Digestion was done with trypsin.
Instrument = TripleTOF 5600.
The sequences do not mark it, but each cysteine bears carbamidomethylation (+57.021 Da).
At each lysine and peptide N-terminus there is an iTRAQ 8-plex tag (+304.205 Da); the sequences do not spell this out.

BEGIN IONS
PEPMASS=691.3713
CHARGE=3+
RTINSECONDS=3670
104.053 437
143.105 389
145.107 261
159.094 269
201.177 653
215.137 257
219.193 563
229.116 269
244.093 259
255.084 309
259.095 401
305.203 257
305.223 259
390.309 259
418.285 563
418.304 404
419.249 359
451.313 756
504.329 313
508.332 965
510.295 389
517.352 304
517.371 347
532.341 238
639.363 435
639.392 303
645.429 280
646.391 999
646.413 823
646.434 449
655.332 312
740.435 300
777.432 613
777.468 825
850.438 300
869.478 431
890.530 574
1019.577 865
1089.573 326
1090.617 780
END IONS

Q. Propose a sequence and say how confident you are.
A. IVEMLEALETMGK, confident, 99%

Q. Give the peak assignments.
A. y1 at 451.31, y2 at 508.33, y3 at 639.39, y4 at 740.44, y5 at 869.48, b1 at 418.30, b2 at 517.37, b3 at 646.41, b4 at 777.43, b5 at 890.53, b6 at 1019.58, b7 at 1090.62, y9-H2O++ at 639.36, a1 at 390.31, VE internal at 229.12, M immonium at 104.05

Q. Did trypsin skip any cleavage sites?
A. Count: 0.